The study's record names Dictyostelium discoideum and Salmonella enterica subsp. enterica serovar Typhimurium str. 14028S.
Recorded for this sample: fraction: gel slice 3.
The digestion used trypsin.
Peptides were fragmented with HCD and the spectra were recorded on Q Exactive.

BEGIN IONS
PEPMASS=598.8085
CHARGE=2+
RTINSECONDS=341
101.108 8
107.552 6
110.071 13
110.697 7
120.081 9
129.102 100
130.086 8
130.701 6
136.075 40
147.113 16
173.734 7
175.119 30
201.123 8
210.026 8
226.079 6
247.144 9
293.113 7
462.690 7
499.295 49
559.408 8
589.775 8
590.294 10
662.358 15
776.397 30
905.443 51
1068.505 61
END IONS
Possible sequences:
- KYENYPVQR: 0.99
Elemental formula: C54H81N15O16 | Error: +3.2 ppm | Intensity explained: 57% | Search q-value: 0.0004 | Source protein: Actin-binding protein F (abpF, Q54ET6) | Protein positions: 2123-2131 | Residues whose order the peaks leave open: P6-Q8
Interpreted peaks:
175.119 → y1
499.295 → y4
662.358 → y5
776.397 → y6
905.443 → y7
1068.505 → y8
101.108 → a1
590.294 → p-17^2+
293.113 → internal YE
136.075 → immonium Y